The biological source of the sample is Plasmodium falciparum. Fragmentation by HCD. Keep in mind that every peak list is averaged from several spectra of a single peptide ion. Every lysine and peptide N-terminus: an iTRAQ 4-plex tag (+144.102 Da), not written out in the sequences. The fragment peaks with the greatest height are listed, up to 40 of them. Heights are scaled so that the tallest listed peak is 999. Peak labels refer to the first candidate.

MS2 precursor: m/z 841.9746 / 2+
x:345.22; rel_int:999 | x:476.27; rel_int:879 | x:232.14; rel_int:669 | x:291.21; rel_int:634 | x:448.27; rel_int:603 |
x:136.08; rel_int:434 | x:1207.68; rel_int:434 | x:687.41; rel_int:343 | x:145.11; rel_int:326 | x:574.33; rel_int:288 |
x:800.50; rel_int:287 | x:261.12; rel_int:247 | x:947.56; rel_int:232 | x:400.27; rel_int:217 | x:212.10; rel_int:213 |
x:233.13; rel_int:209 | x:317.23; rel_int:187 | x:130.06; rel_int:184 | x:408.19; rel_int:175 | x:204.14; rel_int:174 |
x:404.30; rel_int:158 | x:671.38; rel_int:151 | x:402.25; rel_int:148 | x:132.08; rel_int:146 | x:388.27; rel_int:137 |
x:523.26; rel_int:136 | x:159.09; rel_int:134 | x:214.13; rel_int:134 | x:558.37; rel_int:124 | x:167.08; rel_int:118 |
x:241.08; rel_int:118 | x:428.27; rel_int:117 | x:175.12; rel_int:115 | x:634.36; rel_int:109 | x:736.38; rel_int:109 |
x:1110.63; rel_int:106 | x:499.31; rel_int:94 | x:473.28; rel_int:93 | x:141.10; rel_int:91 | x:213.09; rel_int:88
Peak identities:
136.08: Imm-Y
145.11: tag ion
175.12: y1+
204.14: a1+
232.14: b1+
233.13: internal PY-CO
261.12: internal PY
317.23: a2+
345.22: b2+
408.19: internal PYF
448.27: a3+
473.28: y4+
476.27: b3+
574.33: y5+
634.36: internal PYFLL
687.41: y6+
736.38: b5+
800.50: y7+
947.56: y8+
1110.63: y9+
1207.68: y10+
Possible identities:
#1 SLMPYFLLTQAVR, probability 98%
PTMs: only the fixed ones; Molecular formula: C76[13C]3H127N18[15N]O19S; Share of listed intensity explained: 69%; Bond coverage: 10 of 12